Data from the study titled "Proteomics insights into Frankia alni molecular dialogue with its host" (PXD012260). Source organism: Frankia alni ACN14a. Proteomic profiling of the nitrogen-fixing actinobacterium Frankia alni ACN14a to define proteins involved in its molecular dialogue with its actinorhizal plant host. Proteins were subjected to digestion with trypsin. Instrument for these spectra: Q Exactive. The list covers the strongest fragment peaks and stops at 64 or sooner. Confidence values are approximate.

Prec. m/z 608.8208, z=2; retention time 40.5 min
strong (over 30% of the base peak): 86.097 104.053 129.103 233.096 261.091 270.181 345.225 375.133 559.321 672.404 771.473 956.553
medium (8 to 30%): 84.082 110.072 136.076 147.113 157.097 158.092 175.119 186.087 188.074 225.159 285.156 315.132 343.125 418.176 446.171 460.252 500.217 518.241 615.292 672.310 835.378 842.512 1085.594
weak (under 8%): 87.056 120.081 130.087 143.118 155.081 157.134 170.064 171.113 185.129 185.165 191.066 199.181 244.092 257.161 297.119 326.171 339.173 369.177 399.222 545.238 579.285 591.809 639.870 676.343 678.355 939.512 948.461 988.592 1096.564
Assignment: MENAVIVDAVR 99%
Chemical formula: C51H89N15O17S
Error: -0.9 ppm
Matched intensity: 66%
Bonds covered: 9 of 10
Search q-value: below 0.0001
Protein match: 3-ketoacyl-CoA thiolase (Thiolase I, acetyl-CoA transferase) (fadA, Q0RG14)
Protein positions: 1-11
Taxon: Frankia alni
Residues the ladder does not order: A9-V10
Assignments: 175.12 -> y1 | 345.23 -> y3 | 460.25 -> y4 | 559.32 -> y5 | 672.40 -> y6 | 771.47 -> y7 | 842.51 -> y8 | 956.55 -> y9 | 1085.59 -> y10 | 261.09 -> b2 | 375.13 -> b3 | 446.17 -> b4 | 545.24 -> b5 | 158.09 -> y1-NH3 | 257.16 -> y2-NH3 | 233.10 -> a2 | 418.18 -> a4 | 143.12 -> int AV-CO | 171.11 -> int AV | 186.09 -> int NA | 244.09 -> int EN | 285.16 -> int NAV | 297.12 -> int ENA-H2O | 315.13 -> int ENA | 399.22 -> int IVDA | 86.10 -> imm L/I | 87.06 -> imm N | 104.05 -> imm M
Apparently also in the isolation window: GVLLYGPPGC[+57.0215]GK [z=2] - 147.11 -> y1 | 157.10 -> b2 | 270.18 -> b3 | 518.24 -> y5 | 615.29 -> y6 | 672.31 -> y7 | 835.38 -> y8 | 948.46 -> y9